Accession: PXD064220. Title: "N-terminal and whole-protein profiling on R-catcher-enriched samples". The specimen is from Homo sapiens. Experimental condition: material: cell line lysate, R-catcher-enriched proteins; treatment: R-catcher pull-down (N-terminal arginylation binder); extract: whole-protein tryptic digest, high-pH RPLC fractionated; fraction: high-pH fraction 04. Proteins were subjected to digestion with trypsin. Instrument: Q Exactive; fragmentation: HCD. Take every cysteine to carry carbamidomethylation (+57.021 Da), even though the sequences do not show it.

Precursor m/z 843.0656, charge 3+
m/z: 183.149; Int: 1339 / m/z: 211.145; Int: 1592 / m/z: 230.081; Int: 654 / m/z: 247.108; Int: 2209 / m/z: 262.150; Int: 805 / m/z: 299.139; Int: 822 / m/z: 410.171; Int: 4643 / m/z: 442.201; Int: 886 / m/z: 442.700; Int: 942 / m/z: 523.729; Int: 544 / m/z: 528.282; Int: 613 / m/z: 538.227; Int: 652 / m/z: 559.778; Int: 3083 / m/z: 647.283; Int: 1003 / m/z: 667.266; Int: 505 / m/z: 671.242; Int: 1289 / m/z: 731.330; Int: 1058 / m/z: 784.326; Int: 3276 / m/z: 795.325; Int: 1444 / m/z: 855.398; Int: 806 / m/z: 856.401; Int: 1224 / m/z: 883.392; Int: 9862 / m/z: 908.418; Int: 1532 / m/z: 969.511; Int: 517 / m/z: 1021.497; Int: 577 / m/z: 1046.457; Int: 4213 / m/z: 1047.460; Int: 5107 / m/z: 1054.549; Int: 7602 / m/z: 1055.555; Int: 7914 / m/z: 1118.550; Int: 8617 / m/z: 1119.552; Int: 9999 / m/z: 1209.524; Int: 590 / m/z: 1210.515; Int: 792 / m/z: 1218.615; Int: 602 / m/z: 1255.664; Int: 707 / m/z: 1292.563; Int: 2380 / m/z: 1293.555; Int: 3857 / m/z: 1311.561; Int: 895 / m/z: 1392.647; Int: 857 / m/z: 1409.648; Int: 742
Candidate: HGW(+31.99)EELVYYTVPLIQEM(+15.99)ESR
Confidence: 85%
Modified residues: dioxidation on W3 and oxidation on M17 | Monoisotopic mass: 2526.1737 Da | Precursor mass error: +0.5 ppm | Matched intensity: 80% | Backbone bonds with an ion: 12 of 19
Fragment matches:
mz,ion
183.149,int(PL-CO)
211.145,int(PL)
262.150,y2
442.201,b7++
442.700,b7++ 13C
523.729,b8++
538.227,y4
559.778,y9++
667.266,y5
671.242,b5
731.330,y6-CH4SO
784.326,b6
795.325,y6
855.398,a7
883.392,b7
908.418,y7
1021.497,y8
1046.457,b8
1047.460,b8 13C
1054.549,y9-CH4SO
1055.555,y9-CH4SO 13C
1118.550,y9
1119.552,y9 13C
1209.524,b9
1292.563,b10-H2O
1409.648,b11